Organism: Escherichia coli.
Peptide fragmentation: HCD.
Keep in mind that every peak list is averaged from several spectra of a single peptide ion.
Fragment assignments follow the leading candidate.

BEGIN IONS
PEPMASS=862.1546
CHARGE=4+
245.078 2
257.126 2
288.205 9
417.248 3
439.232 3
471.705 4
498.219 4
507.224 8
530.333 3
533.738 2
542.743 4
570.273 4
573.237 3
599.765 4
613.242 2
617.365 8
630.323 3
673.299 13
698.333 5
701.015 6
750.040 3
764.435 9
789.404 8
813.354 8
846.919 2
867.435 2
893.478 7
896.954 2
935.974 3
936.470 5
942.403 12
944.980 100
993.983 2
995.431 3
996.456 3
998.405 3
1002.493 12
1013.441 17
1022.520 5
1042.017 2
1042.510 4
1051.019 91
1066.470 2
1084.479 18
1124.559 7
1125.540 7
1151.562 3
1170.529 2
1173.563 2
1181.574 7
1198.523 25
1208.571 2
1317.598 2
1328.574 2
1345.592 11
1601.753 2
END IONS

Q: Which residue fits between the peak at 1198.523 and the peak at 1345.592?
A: A gap of 147.069 fits phenylalanine (F), residue mass 147.068.

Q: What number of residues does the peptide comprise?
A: It contains 30 residues.

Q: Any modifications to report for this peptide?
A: None.

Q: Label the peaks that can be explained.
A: {"288.205": "y2", "417.248": "y3", "530.333": "y4", "617.365": "y5", "764.435": "y6", "893.478": "y7", "1022.520": "y8", "1151.562": "y9", "789.404": "y13(2+)", "846.919": "y14(2+)", "944.980": "y16(2+)", "630.323": "y16(3+)", "1002.493": "y17(2+)", "1051.019": "y18(2+)", "701.015": "y18(3+)", "1124.559": "y19(2+)", "750.040": "y19(3+)", "1181.574": "y20(2+)", "439.232": "b4", "570.273": "b5", "698.333": "b6", "813.354": "b7", "942.403": "b8", "471.705": "b8(2+)", "1013.441": "b9", "507.224": "b9(2+)", "1084.479": "b10", "542.743": "b10(2+)", "1198.523": "b11", "599.765": "b11(2+)", "1345.592": "b12", "673.299": "b12(2+)", "935.974": "y16-H2O(2+)", "936.470": "y16-NH3(2+)", "993.983": "y17-NH3(2+)", "1042.017": "y18-H2O(2+)", "1042.510": "y18-NH3(2+)", "1208.571": "y21-NH3(2+)", "995.431": "b9-H2O", "498.219": "b9-H2O(2+)", "1066.470": "b10-H2O", "533.738": "b10-H2O(2+)", "1328.574": "b12-NH3", "1170.529": "a11", "1317.598": "a12", "245.078": "int DE", "257.126": "int AAN"}

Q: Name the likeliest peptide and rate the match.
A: TVTHMQDEAANFPDPVDRAAQEEEFSLELR 99%

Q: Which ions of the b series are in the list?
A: b4, b5, b6, b7, b8, b9, b10, b11 and b12.